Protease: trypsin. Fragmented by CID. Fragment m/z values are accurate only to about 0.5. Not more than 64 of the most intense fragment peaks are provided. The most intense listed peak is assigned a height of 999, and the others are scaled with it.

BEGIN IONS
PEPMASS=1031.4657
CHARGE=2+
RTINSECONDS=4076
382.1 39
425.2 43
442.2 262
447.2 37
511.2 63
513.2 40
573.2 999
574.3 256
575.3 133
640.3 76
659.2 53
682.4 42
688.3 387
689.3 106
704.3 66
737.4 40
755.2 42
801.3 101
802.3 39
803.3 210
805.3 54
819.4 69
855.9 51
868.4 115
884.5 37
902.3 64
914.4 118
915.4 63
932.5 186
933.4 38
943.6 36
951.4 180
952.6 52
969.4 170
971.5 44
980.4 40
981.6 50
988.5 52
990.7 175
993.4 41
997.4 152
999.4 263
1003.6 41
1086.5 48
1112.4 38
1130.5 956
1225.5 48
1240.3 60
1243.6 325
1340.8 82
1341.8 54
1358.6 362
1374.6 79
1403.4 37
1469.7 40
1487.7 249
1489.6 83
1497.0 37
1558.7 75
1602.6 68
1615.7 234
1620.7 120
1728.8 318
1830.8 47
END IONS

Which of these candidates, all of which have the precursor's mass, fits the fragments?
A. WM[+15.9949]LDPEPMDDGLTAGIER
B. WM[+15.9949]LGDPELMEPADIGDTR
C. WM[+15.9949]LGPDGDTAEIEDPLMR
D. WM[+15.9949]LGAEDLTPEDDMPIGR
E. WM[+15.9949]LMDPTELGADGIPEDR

D fits best.

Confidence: 95%
Assigned peaks: y4-NH3 at 425.2, y4 at 442.2, b3 at 447.2, y5 at 573.2, y5 isotope at 574.3, y6 at 688.3, y6 isotope at 689.3, b6 at 704.3, b7-H2O at 801.3, y7 at 803.3, b7 at 819.4, y16-H2O++ at 855.9, b8-H2O or y8-H2O at 914.4, y8 or b8 at 932.5, y10 at 1130.5, y11-H2O at 1225.5, y11 at 1243.6, y12 at 1358.6, b12 at 1374.6, y13-H2O at 1469.7, y13 at 1487.7, b13 at 1489.6, y14 at 1558.7, b14-H2O at 1602.6, y15 at 1615.7, b14 at 1620.7, y16 at 1728.8, b16 at 1830.8